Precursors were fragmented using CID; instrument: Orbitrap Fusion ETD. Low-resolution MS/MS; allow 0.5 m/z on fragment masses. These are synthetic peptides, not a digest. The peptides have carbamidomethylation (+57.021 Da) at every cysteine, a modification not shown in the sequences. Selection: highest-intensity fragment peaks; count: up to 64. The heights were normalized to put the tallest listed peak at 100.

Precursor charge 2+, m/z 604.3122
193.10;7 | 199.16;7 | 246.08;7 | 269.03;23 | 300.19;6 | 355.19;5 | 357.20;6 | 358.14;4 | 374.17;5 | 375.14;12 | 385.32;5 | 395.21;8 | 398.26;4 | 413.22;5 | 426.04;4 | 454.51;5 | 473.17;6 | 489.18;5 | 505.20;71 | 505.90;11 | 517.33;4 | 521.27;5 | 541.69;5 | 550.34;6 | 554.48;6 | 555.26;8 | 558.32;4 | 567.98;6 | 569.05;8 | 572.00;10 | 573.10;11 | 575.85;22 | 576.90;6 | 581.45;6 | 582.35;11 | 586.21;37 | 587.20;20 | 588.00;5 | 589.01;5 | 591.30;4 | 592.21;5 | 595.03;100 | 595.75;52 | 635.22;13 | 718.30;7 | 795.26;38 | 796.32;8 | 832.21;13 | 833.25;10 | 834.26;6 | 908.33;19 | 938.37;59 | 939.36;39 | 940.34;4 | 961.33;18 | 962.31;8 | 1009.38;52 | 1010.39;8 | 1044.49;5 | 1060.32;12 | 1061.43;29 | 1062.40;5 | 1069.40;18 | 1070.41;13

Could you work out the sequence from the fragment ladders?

For the precursor at m/z 604.3122 in charge state 2+, the neutral mass is 1206.610 Da.

From a start of water plus a proton (19.018), the y ions read from the C-terminal end:
y? 374.17: +355.15 = a gap (residues unknown)
y? 521.27: +147.10 = maybe F, or M(+15.99)
y? 635.22: +113.95 = N
y? 795.26: +160.04 = C(+57.02)
y? 908.33: +113.07 = L/I
y? 1009.38: +101.05 = T
Gap between the last y ion and the whole peptide (MH+): 198.24 = maybe P + T, or V + V; order not shown

Take a proton (1.007) as the start and read the b series from the N-terminus:
b2 199.16: +198.15 = maybe P + T, or V + V; order not shown
b3 300.19: +101.03 = T
b4 413.22: +113.03 = L/I
b5 573.10: +159.88 = C(+57.02)
b7 834.26: +261.16 = maybe C(+57.02) + T, or F + N, or M(+15.99) + N; order not shown
b9 1061.43: +227.17 = maybe A + R, or K/Q + V, or L/I + N; order not shown
Subtracting water and the last b ion from MH+: 128.18 = K/Q

Sequence with mass gaps: [198.15 Da]TLCN[147.10 Da][227.17 Da](K/Q). L = Leu or Ile.

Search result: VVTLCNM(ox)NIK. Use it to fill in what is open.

- VV: calculated 198.137, observed 198.15
- M(ox): calculated 147.035, observed 147.10
- NI: calculated 227.127, observed 227.17
Whole peptide: calculated 1206.610 Da, measured 1206.610.

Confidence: high, 99%
Fragment matches: 199.16 [b2], 300.19 [b3], 357.20 [y3-NH3], 374.17 [y3], 385.32 [a4], 395.21 [b4-H2O], 398.26 [y6²⁺], 413.22 [b4], 505.20 [y8²⁺], 521.27 [y4], 555.26 [b5-H2O or y9²⁺], 573.10 [b5], 595.03 [parent-H2O²⁺], 635.22 [y5], 795.26 [y6], 796.32 [y6 iso1], 834.26 [b7], 908.33 [y7], 1009.38 [y8], 1010.39 [y8 iso1], 1044.49 [b9-NH3], 1061.43 [b9], 1062.40 [b9 iso1]